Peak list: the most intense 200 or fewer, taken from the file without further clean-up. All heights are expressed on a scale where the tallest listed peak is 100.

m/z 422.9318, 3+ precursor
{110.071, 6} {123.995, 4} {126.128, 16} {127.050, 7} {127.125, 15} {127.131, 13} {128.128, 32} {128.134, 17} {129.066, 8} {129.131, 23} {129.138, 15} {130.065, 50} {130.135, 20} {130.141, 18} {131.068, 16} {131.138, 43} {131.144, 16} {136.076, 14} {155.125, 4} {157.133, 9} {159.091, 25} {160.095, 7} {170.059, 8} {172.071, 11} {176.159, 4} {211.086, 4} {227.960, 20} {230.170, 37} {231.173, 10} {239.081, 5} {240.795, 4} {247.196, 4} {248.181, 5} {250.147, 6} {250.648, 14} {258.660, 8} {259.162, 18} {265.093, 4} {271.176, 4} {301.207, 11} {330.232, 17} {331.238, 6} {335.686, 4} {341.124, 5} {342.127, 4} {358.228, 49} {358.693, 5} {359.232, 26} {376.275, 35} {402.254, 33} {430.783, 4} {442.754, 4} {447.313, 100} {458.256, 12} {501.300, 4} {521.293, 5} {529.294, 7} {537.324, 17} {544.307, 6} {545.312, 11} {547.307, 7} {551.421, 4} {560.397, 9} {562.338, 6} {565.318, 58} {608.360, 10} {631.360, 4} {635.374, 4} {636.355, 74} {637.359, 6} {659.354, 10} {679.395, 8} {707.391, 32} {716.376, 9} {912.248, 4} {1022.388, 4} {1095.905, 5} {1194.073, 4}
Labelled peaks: {"376.275": "y1", "447.313": "y2", "560.397": "y3", "301.207": "b1", "402.254": "b2", "565.318": "b3", "636.355": "b4", "707.391": "b5", "547.307": "b3-H2O", "537.324": "a3", "608.360": "a4", "679.395": "a5", "136.076": "Imm-Y", "230.170": "cleaved tag", "126.128": "tag reporter", "127.125": "tag reporter", "127.131": "tag reporter", "128.128": "tag reporter", "128.134": "tag reporter", "129.131": "tag reporter", "129.138": "tag reporter", "130.135": "tag reporter", "130.141": "tag reporter", "131.138": "tag reporter", "131.144": "tag reporter", "231.173": "cleaved tag isotope", "637.359": "b4 isotope"}
Peptide: (tmt)-ATYAAIAK(tmt) [0.99]
Formula: C53[13C]8H101N11[15N]2O15
Calculated mass: 1265.7749 Da
Precursor mass error: -1.1 ppm
Share of listed intensity explained: 59%
Cleavages seen: 7 of 7
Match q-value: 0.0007
Organism: Drosophila melanogaster
Observed mass: 1265.774 Da

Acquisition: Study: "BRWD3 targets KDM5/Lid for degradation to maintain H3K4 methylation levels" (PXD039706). Sampled organism(s): Drosophila melanogaster. Sample details: material: embryos; time: 18-24 h after egg laying; extract: anti-HA immunoprecipitation; mixed conditions: BRWD3-HA IP and Oregon-R control IP, 3 replicates each. Peptides were generated by digestion with trypsin. Tandem mass spectra were obtained on Orbitrap Fusion by means of HCD fragmentation.